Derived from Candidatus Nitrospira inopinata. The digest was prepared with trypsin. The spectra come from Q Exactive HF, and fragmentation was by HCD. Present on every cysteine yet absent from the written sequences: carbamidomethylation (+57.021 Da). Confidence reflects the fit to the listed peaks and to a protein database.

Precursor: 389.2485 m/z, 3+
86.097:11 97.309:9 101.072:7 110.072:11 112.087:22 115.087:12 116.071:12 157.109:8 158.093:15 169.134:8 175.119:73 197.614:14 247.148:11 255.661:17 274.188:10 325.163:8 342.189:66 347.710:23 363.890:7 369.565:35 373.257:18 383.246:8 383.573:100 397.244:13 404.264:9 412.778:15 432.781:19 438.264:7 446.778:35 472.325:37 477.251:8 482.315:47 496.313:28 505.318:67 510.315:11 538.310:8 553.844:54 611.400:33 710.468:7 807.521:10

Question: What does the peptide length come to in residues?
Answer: The peptide has 10 residues.

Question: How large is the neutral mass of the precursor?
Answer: By the relation M = (m/z − 1.00728) × 3, M is 1164.724 Da.

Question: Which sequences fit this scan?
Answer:
1) RGQPVRVVVR | confident

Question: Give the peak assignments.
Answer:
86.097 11 ?
97.309 9 ?
101.072 7 imm(Q)
110.072 11 ?
112.087 22 imm(R-NH3)
115.087 12 ?
116.071 12 ?
157.109 8 y1-H2O
158.093 15 y1-NH3
169.134 8 ?
175.119 73 y1
197.614 14 ?
247.148 11 ?
255.661 17 ?
274.188 10 y2
325.163 8 b3-NH3
342.189 66 b3
347.710 23 b6^2
363.890 7 ?
369.565 35 ?
373.257 18 y3
383.246 8 p-H2O^3
383.573 100 p-NH3^3
397.244 13 b7^2
404.264 9 y7-NH3^2
412.778 15 y7^2
432.781 19 ?
438.264 7 b8-NH3^2
446.778 35 b8^2
472.325 37 y4
477.251 8 ?
482.315 47 ?
496.313 28 b9^2
505.318 67 y9^2
510.315 11 a5
538.310 8 b5
553.844 54 ?
611.400 33 y5-NH3
710.468 7 y6-NH3
807.521 10 y7-NH3

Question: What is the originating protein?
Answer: NmrA-like domain-containing protein (NITINOP_0176, A0A0S4KPC9), residues 22 to 31.